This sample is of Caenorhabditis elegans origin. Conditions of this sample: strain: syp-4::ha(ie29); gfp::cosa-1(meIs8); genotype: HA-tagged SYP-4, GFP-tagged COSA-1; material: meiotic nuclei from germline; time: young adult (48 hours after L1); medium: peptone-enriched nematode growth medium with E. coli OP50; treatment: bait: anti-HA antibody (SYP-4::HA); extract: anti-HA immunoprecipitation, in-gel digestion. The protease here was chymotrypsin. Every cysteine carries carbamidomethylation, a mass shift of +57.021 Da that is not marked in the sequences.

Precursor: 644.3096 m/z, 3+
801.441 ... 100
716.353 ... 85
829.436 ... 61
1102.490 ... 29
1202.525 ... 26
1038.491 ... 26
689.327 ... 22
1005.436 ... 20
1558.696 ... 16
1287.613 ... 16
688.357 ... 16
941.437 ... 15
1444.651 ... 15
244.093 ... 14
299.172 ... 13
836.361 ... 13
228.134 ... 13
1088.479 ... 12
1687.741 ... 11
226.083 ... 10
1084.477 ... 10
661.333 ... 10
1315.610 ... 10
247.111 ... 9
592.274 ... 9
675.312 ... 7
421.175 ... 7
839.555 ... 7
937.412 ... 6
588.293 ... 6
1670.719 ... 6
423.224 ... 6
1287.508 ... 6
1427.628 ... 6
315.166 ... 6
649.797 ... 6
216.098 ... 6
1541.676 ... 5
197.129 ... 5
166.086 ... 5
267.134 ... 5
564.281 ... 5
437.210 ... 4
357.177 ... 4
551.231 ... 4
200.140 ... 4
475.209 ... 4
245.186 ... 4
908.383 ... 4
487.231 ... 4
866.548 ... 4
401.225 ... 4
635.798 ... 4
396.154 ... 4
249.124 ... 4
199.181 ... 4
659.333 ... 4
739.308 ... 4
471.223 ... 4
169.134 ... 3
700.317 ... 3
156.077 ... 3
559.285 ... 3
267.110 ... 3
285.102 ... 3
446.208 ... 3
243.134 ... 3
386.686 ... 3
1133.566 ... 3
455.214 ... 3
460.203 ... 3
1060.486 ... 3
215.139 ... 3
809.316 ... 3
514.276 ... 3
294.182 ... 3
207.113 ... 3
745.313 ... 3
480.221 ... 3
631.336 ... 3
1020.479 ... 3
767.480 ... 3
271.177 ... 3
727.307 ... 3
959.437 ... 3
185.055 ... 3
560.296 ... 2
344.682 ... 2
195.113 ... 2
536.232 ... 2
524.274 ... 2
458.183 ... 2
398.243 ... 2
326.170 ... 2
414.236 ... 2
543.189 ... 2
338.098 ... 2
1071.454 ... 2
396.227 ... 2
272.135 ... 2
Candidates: {"ARSCIAGLPPVEEHM[Oxidation]TF": "firm, 99%"}
Precursor error: -0.4 ppm | Intensity explained: 55% | Protein's organism: Caenorhabditis elegans | Observed mass: 1929.907 Da | Stretches of unproven order: A1-C4, H14-M15
Marked peaks: {"y(1)": 166.086, "y(2)-H2O": 249.124, "y(4)-H2O 2+": 267.110, "y(2)": 267.134, "int(PPV)": 294.182, "int(PVE)": 326.170, "int(EEH)": 396.154, "int(PPVE)": 423.224, "int(PVEE)": 455.214, "b(4)-NH3": 458.183, "b(4)": 475.209, "y(4)-CH4SO": 487.231, "int(EEHM[Oxidation])": 543.189, "y(4)": 551.231, "a(5)": 560.296, "b(5)": 588.293, "int(PVEEH)": 592.274, "a(6)": 631.336, "b(6)": 659.333, "a(7)": 688.357, "int(PPVEEH)": 689.327, "b(7)": 716.353, "int(PVEEHM[Oxidation])": 739.308, "y(6)-CH4SO": 745.313, "a(8)": 801.441, "y(6)": 809.316, "b(8)": 829.436, "y(7)": 908.383, "y(8)-CH4SO": 941.437, "y(8)": 1005.436, "y(9)-CH4SO": 1038.491, "y(9)-H2O": 1084.477, "y(9)": 1102.490}